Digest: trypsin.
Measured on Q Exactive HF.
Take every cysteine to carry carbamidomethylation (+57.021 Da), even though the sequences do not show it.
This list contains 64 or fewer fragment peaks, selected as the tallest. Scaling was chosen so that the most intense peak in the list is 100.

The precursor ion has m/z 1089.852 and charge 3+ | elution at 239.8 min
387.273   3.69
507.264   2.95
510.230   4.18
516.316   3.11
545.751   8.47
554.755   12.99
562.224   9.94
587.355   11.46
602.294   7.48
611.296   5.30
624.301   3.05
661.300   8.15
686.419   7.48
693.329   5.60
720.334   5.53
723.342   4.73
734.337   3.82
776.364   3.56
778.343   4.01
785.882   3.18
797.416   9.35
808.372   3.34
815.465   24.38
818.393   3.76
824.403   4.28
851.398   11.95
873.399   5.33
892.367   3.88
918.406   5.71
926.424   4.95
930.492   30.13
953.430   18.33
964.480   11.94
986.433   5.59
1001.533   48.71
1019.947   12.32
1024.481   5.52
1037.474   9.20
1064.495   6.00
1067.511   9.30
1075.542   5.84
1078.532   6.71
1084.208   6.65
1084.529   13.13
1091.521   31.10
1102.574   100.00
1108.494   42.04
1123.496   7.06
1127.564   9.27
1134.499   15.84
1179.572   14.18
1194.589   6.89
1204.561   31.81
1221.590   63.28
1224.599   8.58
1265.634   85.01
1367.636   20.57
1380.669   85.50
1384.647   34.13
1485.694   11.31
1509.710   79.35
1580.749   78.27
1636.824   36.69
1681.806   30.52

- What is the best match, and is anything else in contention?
  1) QEPPRDDAAGALYTTTAEDYTADEVAELVR (confidence 0.99)

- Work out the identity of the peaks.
  y3 387.273
y4 516.316
y5 587.355
y6 686.419
y7 815.465
y8 930.492
y9 1001.533
y10 1102.574
y11 1265.634
y12 1380.669
y13 1509.710
y14 1580.749
y15 1681.806
b6 723.342
b10 1037.474
b11 1108.494
b11^2 554.755
b12 1221.590
b12^2 611.296
b13 1384.647
b14 1485.694
b8-NH3 892.367
b10-H2O^2 510.230
b11-H2O^2 545.751
b12-NH3 1204.561
b12-H2O^2 602.294
b13-NH3 1367.636
b14-H2O^2 734.337

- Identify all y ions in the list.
  y3, y4, y5, y6, y7, y8, y9, y10, y11, y12, y13, y14 and y15.